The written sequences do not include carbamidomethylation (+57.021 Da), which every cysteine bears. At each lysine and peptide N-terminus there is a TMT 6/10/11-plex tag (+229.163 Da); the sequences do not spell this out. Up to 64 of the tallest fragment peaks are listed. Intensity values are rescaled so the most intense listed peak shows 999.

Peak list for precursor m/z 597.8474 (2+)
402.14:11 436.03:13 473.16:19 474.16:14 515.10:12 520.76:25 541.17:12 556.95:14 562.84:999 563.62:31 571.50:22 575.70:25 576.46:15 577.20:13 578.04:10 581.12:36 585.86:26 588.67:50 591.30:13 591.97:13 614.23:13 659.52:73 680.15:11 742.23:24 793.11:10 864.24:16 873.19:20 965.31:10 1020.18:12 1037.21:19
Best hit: TALVQMFR
Probability correct: 90%
Formula: C51[13C]4H92N13[15N]O13S
Monoisotopic mass: 1193.6794 Da
Bonds covered: 2 of 7
Source protein: Intraflagellar transport protein 27 homolog (Ift27, Q9D0P8)
Residues: 19-26
Measured neutral mass: 1193.680 Da
Residues the ladder does not order: T1-V4, M6-R8
Explained peaks:
588.67 → prec-H2O++
581.12 → y4
742.23 → b5
614.23 → b4

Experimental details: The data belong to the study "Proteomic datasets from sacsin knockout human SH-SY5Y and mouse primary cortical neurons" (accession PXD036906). Sample organism: Mus musculus. Protein digestion was performed with trypsin. Acquired with CID fragmentation. The fragment scans are low resolution (about ±0.5 m/z).